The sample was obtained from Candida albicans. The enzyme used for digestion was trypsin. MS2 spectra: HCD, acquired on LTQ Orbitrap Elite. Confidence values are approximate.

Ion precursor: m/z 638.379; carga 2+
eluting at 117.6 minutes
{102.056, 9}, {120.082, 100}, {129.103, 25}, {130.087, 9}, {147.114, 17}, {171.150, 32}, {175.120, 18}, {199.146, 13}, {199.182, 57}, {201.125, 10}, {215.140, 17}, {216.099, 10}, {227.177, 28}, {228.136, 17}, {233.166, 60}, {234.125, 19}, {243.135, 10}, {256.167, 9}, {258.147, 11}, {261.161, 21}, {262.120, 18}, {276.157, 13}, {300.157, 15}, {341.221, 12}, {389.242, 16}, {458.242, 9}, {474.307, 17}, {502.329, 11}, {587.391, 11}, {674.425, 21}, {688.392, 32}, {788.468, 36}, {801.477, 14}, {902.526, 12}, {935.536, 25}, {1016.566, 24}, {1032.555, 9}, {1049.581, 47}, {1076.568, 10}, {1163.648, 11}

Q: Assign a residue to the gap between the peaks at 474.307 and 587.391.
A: Measured gap 113.084 versus residue mass 113.084: a match to leucine or isoleucine (L/I).

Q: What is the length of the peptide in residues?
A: It has 11 residues.

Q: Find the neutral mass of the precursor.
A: Mass (neutral) 1274.743 Da, computed as (m/z − 1.00728) × 2.

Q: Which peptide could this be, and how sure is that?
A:
- LLNFNSISVIR (confidence 99%)

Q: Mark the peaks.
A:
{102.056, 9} ?, {120.082, 100} immonium F, {129.103, 25} ?, {130.087, 9} ?, {147.114, 17} ?, {171.150, 32} ?, {175.120, 18} y1, {199.146, 13} ?, {199.182, 57} a2, {201.125, 10} internal-SI, {215.140, 17} ?, {216.099, 10} ?, {227.177, 28} b2, {228.136, 17} internal-LN, {233.166, 60} ?, {234.125, 19} internal-NF-CO, {243.135, 10} ?, {256.167, 9} ?, {258.147, 11} ?, {261.161, 21} ?, {262.120, 18} internal-NF, {276.157, 13} ?, {300.157, 15} ?, {341.221, 12} b3, {389.242, 16} ?, {458.242, 9} ?, {474.307, 17} y4, {502.329, 11} ?, {587.391, 11} y5, {674.425, 21} y6, {688.392, 32} ?, {788.468, 36} y7, {801.477, 14} ?, {902.526, 12} ?, {935.536, 25} y8, {1016.566, 24} ?, {1032.555, 9} y9-NH3, {1049.581, 47} y9, {1076.568, 10} ?, {1163.648, 11} ?
Probable second peptide in the scan: IFNTIGEILEK/2 at m/z 638.86, with 147.114: y1, 261.161: b2, 276.157: y2, 389.242: y3, 502.329: y4, 688.392: y6, 801.477: y7, 902.526: y8, 1016.566: y9